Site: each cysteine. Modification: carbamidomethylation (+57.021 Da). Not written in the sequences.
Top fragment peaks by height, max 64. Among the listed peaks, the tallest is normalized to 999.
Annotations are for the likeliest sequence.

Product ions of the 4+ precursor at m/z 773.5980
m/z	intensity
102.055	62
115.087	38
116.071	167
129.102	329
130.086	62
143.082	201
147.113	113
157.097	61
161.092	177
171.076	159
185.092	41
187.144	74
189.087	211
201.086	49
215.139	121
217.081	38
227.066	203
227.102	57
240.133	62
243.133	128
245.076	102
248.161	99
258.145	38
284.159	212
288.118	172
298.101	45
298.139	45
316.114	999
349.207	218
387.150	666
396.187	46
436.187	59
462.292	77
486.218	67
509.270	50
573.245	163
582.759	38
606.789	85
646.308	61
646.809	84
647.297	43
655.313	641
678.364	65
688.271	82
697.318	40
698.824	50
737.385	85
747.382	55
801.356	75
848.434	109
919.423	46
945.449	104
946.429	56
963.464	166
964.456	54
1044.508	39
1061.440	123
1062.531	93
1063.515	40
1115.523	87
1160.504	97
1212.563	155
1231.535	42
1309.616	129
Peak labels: nothing assigned
Possible identities: no reliable match
Observed mass: 3090.363 Da

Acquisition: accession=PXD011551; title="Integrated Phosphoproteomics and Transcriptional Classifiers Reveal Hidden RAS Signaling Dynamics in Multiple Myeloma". The sample is from Homo sapiens. Experimental condition: health: multiple myeloma; strain: AMO-1; extract: phosphopeptide enrichment (Fe3+-IMAC). Cleavage enzyme: trypsin. MS/MS on Q Exactive Plus, fragmentation by HCD.